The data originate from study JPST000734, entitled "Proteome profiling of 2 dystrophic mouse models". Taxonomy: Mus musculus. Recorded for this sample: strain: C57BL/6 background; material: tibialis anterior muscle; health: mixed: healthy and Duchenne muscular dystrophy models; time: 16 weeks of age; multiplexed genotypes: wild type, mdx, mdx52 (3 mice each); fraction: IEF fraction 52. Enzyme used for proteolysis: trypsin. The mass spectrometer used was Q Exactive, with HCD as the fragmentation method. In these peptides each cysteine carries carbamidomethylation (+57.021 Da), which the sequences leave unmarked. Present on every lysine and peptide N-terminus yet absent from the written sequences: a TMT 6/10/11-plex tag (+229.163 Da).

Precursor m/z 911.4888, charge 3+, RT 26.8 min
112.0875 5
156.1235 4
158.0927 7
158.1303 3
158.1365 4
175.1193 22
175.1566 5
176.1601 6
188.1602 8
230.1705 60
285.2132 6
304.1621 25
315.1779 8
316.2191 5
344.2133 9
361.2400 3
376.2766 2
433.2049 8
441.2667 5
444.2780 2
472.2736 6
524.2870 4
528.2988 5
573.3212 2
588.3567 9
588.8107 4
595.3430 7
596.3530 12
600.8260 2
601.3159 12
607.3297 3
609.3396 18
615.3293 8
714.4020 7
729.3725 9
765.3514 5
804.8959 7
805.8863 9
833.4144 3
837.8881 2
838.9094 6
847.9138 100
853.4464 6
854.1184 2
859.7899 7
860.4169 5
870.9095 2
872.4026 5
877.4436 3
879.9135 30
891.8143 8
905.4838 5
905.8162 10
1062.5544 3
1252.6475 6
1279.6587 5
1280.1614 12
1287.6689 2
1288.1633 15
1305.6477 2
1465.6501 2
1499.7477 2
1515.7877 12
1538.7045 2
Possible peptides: {"NQEQMKPLEEKQEEER": "confident"}
PTMs: only the fixed ones | Theoretical neutral mass: 2731.4419 Da | Precursor mass error: +1.0 ppm | Backbone bonds with an ion: 12 of 15 | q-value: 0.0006 | Protein: 26S proteasome regulatory subunit 4 (Psmc1, P62192) | Location: 81-96 | Protein's organism: Mus musculus | Measured neutral mass: 2731.445 Da | Stretches of unproven order: P7-L8, K11-E13
Explained peaks: 230.1705 is tag ion, 304.1621 is y2, 175.1193 is y1, 609.3396 is b6^2, 601.3159 is b3, 1515.7877 is y10, 905.8162 is parent-NH3^3, 344.2133 is b1, 729.3725 is b4, 433.2049 is y3, 714.4020 is b8^2, 158.0927 is y1-NH3, 472.2736 is b2, 860.4169 is b5, 905.4838 is parent-H2O^3, 316.2191 is a1, 112.0875 is Imm-R-NH3, 524.2870 is y6^2, 588.8107 is y7^2, 573.3212 is a3, 444.2780 is a2, 600.8260 is b6-NH3^2, 1305.6477 is y8